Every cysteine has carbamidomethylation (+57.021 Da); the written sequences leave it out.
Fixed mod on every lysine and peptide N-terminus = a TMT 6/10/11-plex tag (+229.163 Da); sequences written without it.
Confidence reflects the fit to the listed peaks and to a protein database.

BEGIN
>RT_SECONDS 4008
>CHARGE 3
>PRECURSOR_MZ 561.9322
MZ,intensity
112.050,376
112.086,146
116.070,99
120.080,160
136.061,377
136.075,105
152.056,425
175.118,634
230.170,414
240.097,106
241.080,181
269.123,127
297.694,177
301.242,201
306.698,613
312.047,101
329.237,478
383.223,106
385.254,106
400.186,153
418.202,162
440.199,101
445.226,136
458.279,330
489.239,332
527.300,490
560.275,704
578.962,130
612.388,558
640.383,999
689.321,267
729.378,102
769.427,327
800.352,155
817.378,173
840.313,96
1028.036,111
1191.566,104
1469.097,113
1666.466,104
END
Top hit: VES(ph)LEQEAANER
ID confidence: near certain, 99%
Mods: phosphorylation on S3
Formula: C63[13C]4H112N18[15N]O29P
Theoretical neutral mass: 1682.7715 Da
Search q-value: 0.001
Protein's organism: Homo sapiens
Precursor neutral mass: 1682.775 Da
Explained peaks: 112.086 imm R-NH3, 175.118 y1, 230.170 intact tag, 301.242 a1, 329.237 b1, 418.202 y3, 458.279 b2, 489.239 y4, 527.300 b3-H3PO4, 560.275 y5, 640.383 b4-H3PO4, 689.321 y6, 769.427 b5-H3PO4, 800.352 y7-NH3, 817.378 y7

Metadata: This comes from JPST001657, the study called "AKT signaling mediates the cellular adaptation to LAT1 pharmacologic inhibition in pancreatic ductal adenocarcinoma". Organism(s): Homo sapiens. For digestion, trypsin was used. Data were collected on Q Exactive.